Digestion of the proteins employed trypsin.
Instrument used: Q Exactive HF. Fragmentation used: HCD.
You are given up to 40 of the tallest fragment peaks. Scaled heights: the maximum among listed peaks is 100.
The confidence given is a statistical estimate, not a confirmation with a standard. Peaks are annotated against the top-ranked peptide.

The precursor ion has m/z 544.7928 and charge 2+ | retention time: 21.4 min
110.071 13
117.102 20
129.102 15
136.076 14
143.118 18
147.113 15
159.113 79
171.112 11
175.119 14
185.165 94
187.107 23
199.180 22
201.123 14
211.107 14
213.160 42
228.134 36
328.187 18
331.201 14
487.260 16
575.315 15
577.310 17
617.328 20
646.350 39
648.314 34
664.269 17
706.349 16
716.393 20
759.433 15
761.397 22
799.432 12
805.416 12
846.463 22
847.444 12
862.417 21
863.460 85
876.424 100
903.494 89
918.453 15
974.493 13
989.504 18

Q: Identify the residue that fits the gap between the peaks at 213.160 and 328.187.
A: The gap comes to 115.027. The residue that fits is aspartate (D), residue mass 115.027.

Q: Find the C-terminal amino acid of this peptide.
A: K = lysine.

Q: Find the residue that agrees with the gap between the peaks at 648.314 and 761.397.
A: A difference of 113.083 is observed; it matches leucine or isoleucine (L/I), residue mass 113.084.

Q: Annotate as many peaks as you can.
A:
m/z 147.113: y1 +K
m/z 648.314: y5
m/z 761.397: y6 +I
m/z 876.424: y7 +D
m/z 989.504: y8 +L
m/z 213.160: b2 +VL
m/z 328.187: b3 +D
m/z 129.102: y1-H2O
m/z 185.165: a2

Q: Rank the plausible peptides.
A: VLDIC[Carbamidomethyl]QNVK (99%)

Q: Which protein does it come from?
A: Alkylglycerone-phosphate synthase (SMAX5B_018330, A0A2U9C974), residues 631 to 639; the same sequence is also encoded elsewhere (other genes: 2).

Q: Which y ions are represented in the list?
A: y1, y5, y6, y7 and y8.